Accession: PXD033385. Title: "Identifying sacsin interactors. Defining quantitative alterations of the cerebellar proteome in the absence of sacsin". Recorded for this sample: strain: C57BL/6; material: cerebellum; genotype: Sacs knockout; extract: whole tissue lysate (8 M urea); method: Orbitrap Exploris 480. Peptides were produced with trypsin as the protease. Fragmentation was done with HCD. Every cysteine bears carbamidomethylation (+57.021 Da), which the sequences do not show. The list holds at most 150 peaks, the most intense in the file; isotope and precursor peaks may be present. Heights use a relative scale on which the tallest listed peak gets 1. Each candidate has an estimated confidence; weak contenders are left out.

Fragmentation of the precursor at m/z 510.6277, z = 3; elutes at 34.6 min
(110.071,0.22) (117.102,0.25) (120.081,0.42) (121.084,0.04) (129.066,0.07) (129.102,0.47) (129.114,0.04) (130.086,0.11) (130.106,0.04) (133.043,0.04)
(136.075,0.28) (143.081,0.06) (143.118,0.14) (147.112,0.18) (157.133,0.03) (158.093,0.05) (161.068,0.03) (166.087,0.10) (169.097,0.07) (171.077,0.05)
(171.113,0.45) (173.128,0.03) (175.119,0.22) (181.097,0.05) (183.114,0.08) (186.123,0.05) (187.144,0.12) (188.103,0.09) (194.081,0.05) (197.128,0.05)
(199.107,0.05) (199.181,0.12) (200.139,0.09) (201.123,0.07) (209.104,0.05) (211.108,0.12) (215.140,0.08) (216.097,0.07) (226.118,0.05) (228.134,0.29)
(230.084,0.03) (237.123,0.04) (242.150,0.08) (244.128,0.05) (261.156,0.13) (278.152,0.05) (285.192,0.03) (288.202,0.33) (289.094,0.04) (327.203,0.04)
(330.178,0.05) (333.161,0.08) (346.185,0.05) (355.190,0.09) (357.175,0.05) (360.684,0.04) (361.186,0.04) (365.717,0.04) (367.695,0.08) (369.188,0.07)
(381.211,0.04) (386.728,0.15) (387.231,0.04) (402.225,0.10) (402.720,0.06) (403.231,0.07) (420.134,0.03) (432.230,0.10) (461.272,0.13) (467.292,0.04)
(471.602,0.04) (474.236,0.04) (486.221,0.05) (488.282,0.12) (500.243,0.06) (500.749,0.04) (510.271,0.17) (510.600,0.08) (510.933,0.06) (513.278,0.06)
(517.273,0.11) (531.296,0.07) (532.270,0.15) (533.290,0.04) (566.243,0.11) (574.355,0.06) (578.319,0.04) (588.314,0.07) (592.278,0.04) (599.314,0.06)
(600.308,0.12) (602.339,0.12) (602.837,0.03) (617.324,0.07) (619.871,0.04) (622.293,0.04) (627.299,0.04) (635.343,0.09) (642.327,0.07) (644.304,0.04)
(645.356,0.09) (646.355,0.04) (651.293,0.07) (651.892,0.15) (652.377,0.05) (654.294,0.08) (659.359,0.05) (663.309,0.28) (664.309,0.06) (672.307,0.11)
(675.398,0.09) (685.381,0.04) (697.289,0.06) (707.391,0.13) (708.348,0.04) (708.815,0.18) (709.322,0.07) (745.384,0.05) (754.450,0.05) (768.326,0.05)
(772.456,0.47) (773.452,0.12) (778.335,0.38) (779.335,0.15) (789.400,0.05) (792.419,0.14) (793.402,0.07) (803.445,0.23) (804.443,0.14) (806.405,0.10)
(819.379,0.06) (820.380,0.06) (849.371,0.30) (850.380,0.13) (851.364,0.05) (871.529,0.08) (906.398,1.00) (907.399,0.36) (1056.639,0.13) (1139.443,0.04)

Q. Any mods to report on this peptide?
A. Yes - oxidation on M4.

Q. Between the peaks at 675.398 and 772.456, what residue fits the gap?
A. Measured gap 97.058 versus residue mass 97.053: a match to proline (P).

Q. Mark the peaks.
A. 129.102 (y1-H2O), 130.086 (y1-NH3), 130.106 (y1-H2O isotope), 147.112 (y1), 200.139 (a2), 211.108 (b2-NH3), 228.134 (b2), 244.128 (y2-NH3), 261.156 (y2), 285.192 (int GKV), 327.203 (b3), 330.178 (b6++), 386.728 (y7++), 387.231 (y7++ isotope), 432.230 (int VM[+15.9949]GK), 461.272 (y4), 474.236 (b4), 574.355 (y5), 602.339 (y11++), 602.837 (y11++ isotope), 642.327 (b6-NH3), 659.359 (b6), 675.398 (y6), 707.391 (y13-NH3++), 754.450 (y7-H2O), 772.456 (y7), 773.452 (y7 isotope), 871.529 (y8), 1056.639 (y10)

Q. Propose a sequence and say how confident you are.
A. VQVM[+15.9949]GKVPTISINK, almost certain
Probably mixed in: LGADMEDLR, 2+, precursor 510.24. Ions: 171.113 (b2), 175.119 (y1), 242.150 (b3), 288.202 (y2), 357.175 (b4), 403.231 (y3), 532.270 (y4), 663.309 (y5), 778.335 (y6), 849.371 (y7), 906.398 (y8)